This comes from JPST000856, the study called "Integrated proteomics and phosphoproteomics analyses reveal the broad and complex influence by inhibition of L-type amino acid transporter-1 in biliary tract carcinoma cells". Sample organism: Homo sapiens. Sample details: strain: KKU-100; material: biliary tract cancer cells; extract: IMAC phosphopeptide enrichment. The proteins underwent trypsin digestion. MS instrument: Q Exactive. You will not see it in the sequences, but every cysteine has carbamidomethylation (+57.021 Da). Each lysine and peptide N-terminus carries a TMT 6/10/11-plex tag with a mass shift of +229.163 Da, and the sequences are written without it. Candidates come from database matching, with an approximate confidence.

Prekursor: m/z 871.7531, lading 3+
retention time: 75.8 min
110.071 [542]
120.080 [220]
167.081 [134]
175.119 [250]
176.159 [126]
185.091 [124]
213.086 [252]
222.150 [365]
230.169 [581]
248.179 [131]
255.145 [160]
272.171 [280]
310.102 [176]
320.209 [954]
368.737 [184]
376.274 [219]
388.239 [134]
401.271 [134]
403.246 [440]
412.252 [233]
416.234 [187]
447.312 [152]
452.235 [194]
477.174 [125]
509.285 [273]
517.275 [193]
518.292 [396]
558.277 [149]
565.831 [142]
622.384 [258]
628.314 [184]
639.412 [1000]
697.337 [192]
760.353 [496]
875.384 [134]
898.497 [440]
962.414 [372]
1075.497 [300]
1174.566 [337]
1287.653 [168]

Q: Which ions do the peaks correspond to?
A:
m/z 175.119: y(1)+ +R
m/z 272.171: y(2)+ +P
m/z 517.275: y(5)+ +ASS
m/z 760.353: y(7)+ +NE
m/z 875.384: y(8)+ +D
m/z 962.414: y(9)+ +S
m/z 1075.497: y(10)+ +L
m/z 1174.566: y(11)+ +V
m/z 1287.653: y(12)+ +I
m/z 222.150: b(2)++ +GR
m/z 255.145: y(2)-NH3+
m/z 639.412: b(4)-H3PO4+
m/z 320.209: b(4)-H3PO4++
m/z 368.737: b(5)-H3PO4++
m/z 452.235: b(6)-H3PO4++
m/z 558.277: b(8)-H3PO4++
m/z 167.081: int. SP-H2O
m/z 185.091: int. SP
m/z 213.086: int. PD
m/z 230.169: whole tag

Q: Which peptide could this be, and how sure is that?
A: GRLT(ph)PS(ph)PDIIVLSDNEASSPR
Match confidence: 0.99

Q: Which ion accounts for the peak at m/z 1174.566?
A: Assignment for m/z 1174.566: y(11)+, i.e. the last 11 residues (VLSDNEASSPR), charge 1+.

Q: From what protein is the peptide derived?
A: Transcriptional repressor p66-beta (GATAD2B, Q8WXI9), residues 117 to 137.